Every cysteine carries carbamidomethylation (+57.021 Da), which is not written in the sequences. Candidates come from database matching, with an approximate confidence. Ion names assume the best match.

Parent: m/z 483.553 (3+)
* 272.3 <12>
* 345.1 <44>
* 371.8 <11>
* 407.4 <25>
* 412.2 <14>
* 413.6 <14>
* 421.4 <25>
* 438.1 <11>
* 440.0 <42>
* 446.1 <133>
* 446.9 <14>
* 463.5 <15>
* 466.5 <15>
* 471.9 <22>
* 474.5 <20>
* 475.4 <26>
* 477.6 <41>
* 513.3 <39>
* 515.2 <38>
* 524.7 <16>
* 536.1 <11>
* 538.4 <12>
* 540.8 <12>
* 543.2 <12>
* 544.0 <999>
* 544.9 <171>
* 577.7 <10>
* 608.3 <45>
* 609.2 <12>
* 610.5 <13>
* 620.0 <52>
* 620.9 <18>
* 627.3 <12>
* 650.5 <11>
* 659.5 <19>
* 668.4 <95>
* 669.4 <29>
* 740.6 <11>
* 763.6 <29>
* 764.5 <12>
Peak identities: [(345.1, "y6-H2O++"), (421.4, "b7++"), (446.1, "y11+++ or y3-H2O"), (477.6, "precursor-H2O+++"), (608.3, "y5"), (609.2, "y5 iso1"), (620.0, "y10++"), (668.4, "y11++")]
Call: LPFCHSVGSECR [very likely, 90%]
Cleavages seen: 3 of 11 | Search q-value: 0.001 | Source protein: Uncharacterized protein (CHLRE_06g251400v5, A8HYN3) | Location: 413-424 | Organism: Chlamydomonas reinhardtii | Order not shown by the fragments: F3-V7, G8-R12

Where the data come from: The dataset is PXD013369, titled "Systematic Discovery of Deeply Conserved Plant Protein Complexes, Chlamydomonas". Sample origin: Chlamydomonas reinhardtii. Sample details: run type: fraction series; strain: UTEX 2337 (cell wall-less); material: whole cells; extract: nuclear extract (CelLytic PN kit); method: size exclusion fractionation (BioSep-SEC-s4000), Orbitrap Fusion; fraction: 27. The peptides come from proteins digested with trypsin. Fragments were measured at unit resolution, so match them within 0.5 m/z.